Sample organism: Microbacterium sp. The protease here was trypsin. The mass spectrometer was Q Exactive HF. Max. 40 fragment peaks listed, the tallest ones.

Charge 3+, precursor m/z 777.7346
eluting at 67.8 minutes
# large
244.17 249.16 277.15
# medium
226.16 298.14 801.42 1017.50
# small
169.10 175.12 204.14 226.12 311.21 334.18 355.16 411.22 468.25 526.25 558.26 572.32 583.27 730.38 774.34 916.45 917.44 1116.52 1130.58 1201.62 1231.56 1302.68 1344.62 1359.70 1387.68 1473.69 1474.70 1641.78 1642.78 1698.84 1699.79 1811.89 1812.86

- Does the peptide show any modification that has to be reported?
  No, there is none to report.

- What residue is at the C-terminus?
  Residue: lysine (K).

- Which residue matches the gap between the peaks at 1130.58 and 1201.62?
  The spacing of 71.04 matches alanine (A), whose residue mass is 71.04.

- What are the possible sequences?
  YILGPAELDGTAITDASAGRDPK
P(correct): 0.99

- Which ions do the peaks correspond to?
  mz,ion
244.17,y(2)
572.32,y(5)
730.38,y(7)
801.42,y(8)
916.45,y(9)
1017.50,y(10)
1302.68,y(13)
1359.70,y(14)
1474.70,y(15)
277.15,b(2)
1130.58,b(11)
1201.62,b(12)
226.16,y(2)-H2O
1698.84,y(17)-H2O
249.16,a(2)
169.10,internal-PA
226.12,internal-GPA
298.14,internal-PAE
355.16,internal-GPAE
411.22,internal-PAEL
526.25,internal-PAELD
583.27,internal-PAELDG

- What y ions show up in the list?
  y2, y5, y7, y8, y9, y10, y13, y14 and y15.

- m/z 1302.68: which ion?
  At m/z 1302.68 the ion is y(13), which denotes the last 13 residues (TAITDASAGRDPK), charge 1+.

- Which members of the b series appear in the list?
  b2, b11 and b12.

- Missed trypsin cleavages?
  Number missed: 1, directly after R20.